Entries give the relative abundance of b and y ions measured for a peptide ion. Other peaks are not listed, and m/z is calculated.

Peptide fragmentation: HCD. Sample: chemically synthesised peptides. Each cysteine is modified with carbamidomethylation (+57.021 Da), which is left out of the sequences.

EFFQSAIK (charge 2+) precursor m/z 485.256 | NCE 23
147.113 (480) (y1)
260.197 (170) (y2)
273.666 (30) (y5 2+)
277.118 (160) (b2)
331.234 (140) (y3)
347.200 (709) (y6 2+)
418.266 (999) (y4)
420.734 (70) (y7 2+)
546.325 (739) (y5)
693.393 (849) (y6)
840.461 (40) (y7)

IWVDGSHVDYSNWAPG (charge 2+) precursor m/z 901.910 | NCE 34
173.092 (999) (y2)
244.129 (70) (y3)
300.171 (120) (b2)
795.378 (90) (b7)
894.447 (80) (b8)
1009.474 (100) (b9)
1172.537 (60) (b10)
1232.533 (30) (y11)
1259.569 (40) (b11)
1373.612 (140) (b12)
1559.691 (30) (b13)
1630.729 (30) (b14)

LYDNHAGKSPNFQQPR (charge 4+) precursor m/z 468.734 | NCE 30
175.119 (40) (y1)
272.172 (160) (y2)
277.155 (30) (b2)
338.182 (20) (y5 2+)
392.182 (10) (b3)
400.230 (180) (y3)
443.730 (220) (y7 2+)
456.237 (190) (y12 3+)
487.246 (60) (y8 2+)
494.252 (180) (y13 3+)
528.289 (320) (y4)
532.594 (350) (y14 3+)
551.294 (20) (y9 2+)
579.804 (140) (y10 2+)
586.948 (999) (y15 3+)
599.286 (20) (b11 2+)
615.323 (240) (y11 2+)
675.357 (270) (y5)
683.852 (100) (y12 2+)
740.874 (30) (y13 2+)
789.400 (120) (y6)
798.387 (20) (y14 2+)
886.453 (160) (y7)
973.485 (70) (y8)

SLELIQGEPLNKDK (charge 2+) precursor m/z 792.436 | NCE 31
147.113 (40) (y1)
201.123 (509) (b2)
262.140 (110) (y2)
330.166 (999) (b3)
390.235 (90) (y3)
443.250 (559) (b4)
504.278 (120) (y4)
514.772 (50) (y9 2+)
556.334 (90) (b5)
571.314 (80) (y10 2+)
617.362 (20) (y5)
627.856 (70) (y11 2+)
684.393 (30) (b6)
692.378 (80) (y12 2+)
714.414 (549) (y6)
741.414 (20) (b7)
843.457 (50) (y7)
870.457 (20) (b8)
900.479 (470) (y8)
1028.537 (280) (y9)
1141.621 (240) (y10)
1254.705 (60) (y11)
1383.748 (30) (y12)

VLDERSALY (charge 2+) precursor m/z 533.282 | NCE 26
182.081 (669) (y1)
213.160 (260) (b2)
295.165 (110) (y2)
328.187 (40) (b3)
386.203 (40) (b7 2+)
442.745 (60) (b8 2+)
483.748 (30) (y8 2+)
609.336 (40) (y5)
700.362 (30) (b6)
738.378 (100) (y6)
771.400 (340) (b7)
853.405 (999) (y7)
884.484 (480) (b8)
966.489 (220) (y8)

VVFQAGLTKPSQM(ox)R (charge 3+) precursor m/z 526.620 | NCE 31
175.119 (30) (y1)
199.144 (310) (b2)
317.652 (30) (y5 2+)
346.213 (20) (b3)
381.700 (20) (y6 2+)
432.224 (30) (y7 2+)
488.766 (20) (y8 2+)
517.277 (230) (y9 2+)
537.245 (10) (y4)
552.795 (420) (y10 2+)
616.824 (230) (y11 2+)
634.298 (390) (y5)
690.359 (999) (y12 2+)
739.893 (180) (y13 2+)
762.393 (70) (y6)
863.440 (110) (y7)
976.524 (20) (y8)
1033.546 (50) (y9)
1041.609 (30) (b10)
1104.583 (70) (y10)

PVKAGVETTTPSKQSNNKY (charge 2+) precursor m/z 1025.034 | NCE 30
197.128 (390) (b2)
310.176 (180) (y2)
325.223 (500) (b3)
396.261 (669) (b4)
424.219 (130) (y3)
453.282 (210) (b5)
538.262 (100) (y4)
552.350 (639) (b6)
625.294 (320) (y5)
681.393 (410) (b7)
753.353 (200) (y6)
782.441 (220) (b8)
813.428 (40) (b16 2+)
827.408 (80) (y15 2+)
862.926 (180) (y16 2+)
870.450 (180) (b17 2+)
881.448 (90) (y7)
883.488 (200) (b9)
926.974 (939) (y17 2+)
934.497 (839) (b18 2+)
968.480 (160) (y8)
976.508 (120) (y18 2+)
984.536 (569) (b10)
1065.532 (999) (y9)
1166.580 (310) (y10)
1168.621 (60) (b12)
1267.628 (250) (y11)
1296.716 (100) (b13)
1368.675 (310) (y12)
1424.774 (70) (b14)
1497.718 (340) (y13)
1511.806 (40) (b15)
1596.786 (100) (y14)
1625.849 (50) (b16)
1653.808 (210) (y15)
1724.845 (140) (y16)

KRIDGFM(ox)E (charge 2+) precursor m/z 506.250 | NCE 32
148.060 (306) (y1)
285.203 (61) (b2)
295.096 (347) (y2)
359.206 (245) (b6 2+)
432.723 (163) (b7 2+)
513.314 (326) (b4)
570.336 (184) (b5)
717.404 (999) (b6)
864.440 (143) (b7)
883.398 (61) (y7)

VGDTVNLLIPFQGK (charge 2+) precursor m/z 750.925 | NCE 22
204.134 (70) (y2)
272.124 (30) (b3)
332.193 (30) (y3)
373.172 (70) (b4)
472.240 (80) (b5)
479.261 (10) (y4)
576.314 (999) (y5)
586.283 (40) (b6)
689.398 (270) (y6)
699.367 (100) (b7)
802.482 (280) (y7)
812.451 (150) (b8)
915.566 (90) (y8)
925.535 (320) (b9)
1029.609 (270) (y9)
1128.678 (50) (y10)
1169.656 (10) (b11)
1229.725 (10) (y11)
1297.715 (20) (b12)

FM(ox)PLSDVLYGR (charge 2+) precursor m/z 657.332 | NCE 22
232.140 (20) (y2)
295.111 (689) (b2)
395.204 (20) (y3)
505.248 (40) (b4)
508.288 (20) (y4)
510.280 (290) (y9 2+)
583.797 (50) (y10 2+)
607.356 (20) (y5)
722.383 (30) (y6)
809.415 (90) (y7)
922.499 (20) (y8)
1019.552 (999) (y9)

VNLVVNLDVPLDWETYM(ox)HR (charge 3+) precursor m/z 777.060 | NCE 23
214.119 (428) (b2)
327.203 (591) (b3)
426.271 (336) (b4)
459.213 (10) (y3)
519.727 (10) (y7 2+)
525.340 (92) (b5)
639.382 (20) (b6)
682.309 (143) (y10 2+)
723.324 (31) (y5)
731.843 (92) (y11 2+)
752.466 (31) (b7)
789.356 (255) (y12 2+)
845.898 (143) (y13 2+)
852.367 (20) (y6)
867.493 (20) (b8)
902.920 (530) (y14 2+)
952.454 (999) (y15 2+)
1001.988 (418) (y16 2+)
1038.446 (31) (y7)
1058.530 (204) (y17 2+)
1115.552 (20) (y18 2+)
1153.473 (10) (y8)
1363.610 (112) (y10)